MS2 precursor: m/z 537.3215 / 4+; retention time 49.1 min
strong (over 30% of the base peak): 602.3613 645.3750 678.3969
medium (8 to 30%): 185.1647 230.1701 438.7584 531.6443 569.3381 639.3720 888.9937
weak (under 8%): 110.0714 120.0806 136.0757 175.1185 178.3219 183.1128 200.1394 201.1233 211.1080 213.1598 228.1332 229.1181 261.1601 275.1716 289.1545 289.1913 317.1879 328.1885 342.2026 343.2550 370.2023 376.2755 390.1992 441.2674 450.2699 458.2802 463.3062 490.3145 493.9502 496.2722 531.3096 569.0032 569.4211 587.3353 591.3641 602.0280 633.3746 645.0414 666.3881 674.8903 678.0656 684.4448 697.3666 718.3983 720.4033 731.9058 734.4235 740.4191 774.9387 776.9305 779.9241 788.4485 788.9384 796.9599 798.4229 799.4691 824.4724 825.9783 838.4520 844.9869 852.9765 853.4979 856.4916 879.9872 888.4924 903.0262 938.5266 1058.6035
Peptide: IVEVLLMK[+229.1629]DRETNK[+229.1629] (99%)
Formula: C89[13C]8H170N22[15N]2O27S; Precursor mass error: -1.3 ppm; Intensity explained: 72%; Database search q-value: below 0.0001; Measured neutral mass: 2145.257 Da; Order not fixed by the main ion series: none
Ions assigned:
185.1647	a2
201.1233	int VE-CO
211.1080	int VE-H2O
213.1598	b2
229.1181	int VE
230.1701	whole tag
328.1885	int VEV
342.2026	b3
376.2755	y1
438.7584	y5++
441.2674	b4
450.2699	y7+++
490.3145	y2
493.9502	y8+++
496.2722	y6++
531.6443	y9+++
569.3381	y10+++
591.3641	y3
602.3613	y11+++
645.3750	y12+++
666.3881	y7-NH3++
674.8903	y7++
678.3969	y13+++
720.4033	y4
731.9058	y8-NH3++
740.4191	y8++
788.4485	y9-NH3++
796.9599	y9++
844.9869	y10-NH3++
853.4979	y10++
903.0262	y11++

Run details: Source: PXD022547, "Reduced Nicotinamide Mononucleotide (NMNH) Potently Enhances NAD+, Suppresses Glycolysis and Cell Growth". Taxon: Homo sapiens. Sample conditions: material: cultured cells. Protease used: trypsin. The instrument was Orbitrap Fusion Lumos, and the fragmentation method was HCD.